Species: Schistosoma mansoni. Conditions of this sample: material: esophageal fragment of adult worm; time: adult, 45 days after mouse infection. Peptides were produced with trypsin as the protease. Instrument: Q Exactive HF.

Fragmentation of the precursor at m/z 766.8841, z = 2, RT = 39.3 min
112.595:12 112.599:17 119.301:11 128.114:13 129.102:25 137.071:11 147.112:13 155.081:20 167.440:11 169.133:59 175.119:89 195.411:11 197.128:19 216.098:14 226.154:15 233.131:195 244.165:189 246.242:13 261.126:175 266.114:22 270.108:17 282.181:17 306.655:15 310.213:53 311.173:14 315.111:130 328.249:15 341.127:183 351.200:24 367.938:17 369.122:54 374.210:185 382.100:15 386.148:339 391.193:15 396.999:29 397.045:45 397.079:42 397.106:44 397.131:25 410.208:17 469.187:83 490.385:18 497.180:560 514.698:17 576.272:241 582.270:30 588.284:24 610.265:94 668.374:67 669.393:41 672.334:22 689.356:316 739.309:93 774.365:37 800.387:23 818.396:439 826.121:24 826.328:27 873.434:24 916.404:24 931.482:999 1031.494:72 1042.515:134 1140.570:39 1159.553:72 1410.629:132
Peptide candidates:
* M[+15.9949]LIQSAVASEGADPK - 99%
Modifications: oxidation on M1; Molecular formula: C64H109N17O24S; Calculated mass: 1531.7552 Da; Share of listed intensity explained: 18%; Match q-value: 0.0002; From protein: Putative vesicle-associated membrane protein (Vamp) (G4VKP4); Location: 211-225; Precursor neutral mass: 1531.754 Da
Ions assigned:
  129.102 y1-H2O
  147.112 y1
  197.128 b2-CH4SO
  226.154 y2-H2O
  233.131 a2
  244.165 y2
  261.126 b2
  310.213 b3-CH4SO
  374.210 b3
  774.365 y8
  873.434 y9
  1031.494 y11
  1159.553 y12